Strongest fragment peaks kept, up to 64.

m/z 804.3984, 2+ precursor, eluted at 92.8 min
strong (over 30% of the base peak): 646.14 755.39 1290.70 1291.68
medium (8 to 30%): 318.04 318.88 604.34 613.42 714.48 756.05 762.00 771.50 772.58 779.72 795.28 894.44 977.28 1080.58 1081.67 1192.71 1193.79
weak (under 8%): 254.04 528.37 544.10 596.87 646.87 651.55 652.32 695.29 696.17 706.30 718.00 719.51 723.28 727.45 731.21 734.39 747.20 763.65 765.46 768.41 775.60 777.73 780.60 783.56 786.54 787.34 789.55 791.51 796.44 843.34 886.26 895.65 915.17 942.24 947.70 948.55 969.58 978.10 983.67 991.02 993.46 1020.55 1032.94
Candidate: M(ox)AVPISVS(ph)NPDLLR
Certainty: 0.99
Molecular formula: C66H115N18O24PS
Monoisotopic mass: 1606.7790 Da
Precursor mass error: +2.0 ppm
Bonds covered: 6 of 13
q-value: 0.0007
Residues the ladder does not order: M1-V3, P4-I5, P10-R14
Annotation:
* 613.42 = y5
* 727.45 = y6
* 894.44 = y7
* 993.46 = y8
* 1080.58 = y9
* 1290.70 = y11
* 646.14 = y11²⁺
* 318.04 = b3
* 528.37 = b5
* 714.48 = b7
* 1192.71 = y11-H3PO4
* 596.87 = y11-H3PO4²⁺
* 783.56 = b8-H3PO4
* 755.39 = precursor-H3PO4²⁺
* 795.28 = precursor-H2O²⁺
* 1081.67 = y9 iso1
* 1291.68 = y11 iso1

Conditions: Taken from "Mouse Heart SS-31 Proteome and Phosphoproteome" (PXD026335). Sample source (organism): Mus musculus. The sample: material: heart; extract: phosphopeptide enrichment (Fe-IMAC); method: LTQ Orbitrap Velos, CID ion trap MS/MS. Peptides were generated by digestion with trypsin. Tandem mass spectra were obtained by CID. Fragments were measured at unit resolution, so match them within 0.5 m/z.